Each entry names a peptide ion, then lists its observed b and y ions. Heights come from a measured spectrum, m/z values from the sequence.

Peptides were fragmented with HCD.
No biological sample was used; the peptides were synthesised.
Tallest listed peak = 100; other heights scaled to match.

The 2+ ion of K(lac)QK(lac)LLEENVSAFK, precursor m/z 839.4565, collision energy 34
147.113 [31] <y1>
294.181 [28] <y2>
329.182 [96] <b2>
365.218 [20] <y3>
452.250 [58] <y4>
529.298 [100] <b3>
551.319 [14] <y5>
642.382 [22] <b4>
665.362 [18] <y6>
755.466 [8] <b5>
794.404 [26] <y7>
923.447 [64] <y8>
1013.551 [7] <b7>
1036.531 [88] <y9>
1149.615 [82] <y10>
1349.731 [78] <y11>

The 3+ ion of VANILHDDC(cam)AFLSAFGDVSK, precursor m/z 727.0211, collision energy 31
147.113 [17] <y1>
171.113 [25] <b2>
234.145 [30] <y2>
253.134 [3] <y5^2>
285.156 [3] <b3>
333.213 [22] <y3>
382.208 [1] <b7^2>
398.240 [10] <b4>
439.722 [2] <b8^2>
448.240 [5] <y4>
505.262 [62] <y5>
555.256 [31] <b10^2>
628.790 [9] <b11^2>
648.383 [1] <b6>
651.313 [16] <y12^2>
652.330 [38] <y6>
723.367 [46] <y7>
764.367 [27] <b14^2>
810.399 [100] <y8>
878.437 [22] <b8>
923.483 [13] <y9>
1038.467 [2] <b9>
1070.552 [6] <y10>
1109.504 [69] <b10>
1256.573 [42] <b11>
1369.657 [5] <b12>

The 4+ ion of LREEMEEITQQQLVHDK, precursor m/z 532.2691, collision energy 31
147.113 [44] <y1>
200.103 [3] <y3^2>
249.637 [1] <y4^2>
262.140 [22] <y2>
264.642 [15] <b4^2>
270.192 [9] <b2>
330.163 [7] <b5^2>
366.196 [7] <y9^3>
370.208 [2] <y6^2>
394.684 [10] <b6^2>
399.199 [69] <y3>
434.238 [6] <y7^2>
459.205 [9] <b7^2>
498.267 [33] <y4>
528.278 [100] <b4>
548.791 [67] <y9^2>
566.271 [8] <b9^2>
605.333 [24] <y10^2>
611.351 [26] <y5>
630.300 [1] <b10^2>
659.318 [74] <b5>
669.854 [17] <y11^2>
734.376 [2] <y12^2>
739.410 [20] <y6>
788.361 [40] <b6>
799.896 [1] <y13^2>
867.468 [17] <y7>
917.403 [51] <b7>
995.527 [10] <y8>
1030.487 [2] <b8>
1096.575 [11] <y9>
1131.535 [3] <b9>
1209.659 [2] <y10>

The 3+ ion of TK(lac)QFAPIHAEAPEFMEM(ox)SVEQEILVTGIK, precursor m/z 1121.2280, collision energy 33
147.113 [35] <y1>
260.197 [16] <y2>
302.171 [80] <b2>
317.218 [38] <y3>
418.266 [93] <y4>
430.230 [49] <b3>
517.334 [52] <y5>
577.298 [14] <b4>
630.419 [55] <y6>
648.335 [16] <b5>
743.503 [34] <y7>
745.388 [8] <b6>
746.875 [17] <b13^2>
820.409 [14] <b14^2>
858.472 [7] <b7>
872.545 [31] <y8>
995.531 [16] <b8>
1000.604 [31] <y9>
1066.568 [19] <b9>
1129.646 [100] <y10>
1195.611 [53] <b10>
1228.715 [36] <y11>
1266.648 [97] <b11>
1310.091 [8] <b22^2>
1315.747 [51] <y12>
1462.782 [26] <y13>
1492.743 [27] <b13>
1639.812 [27] <b14>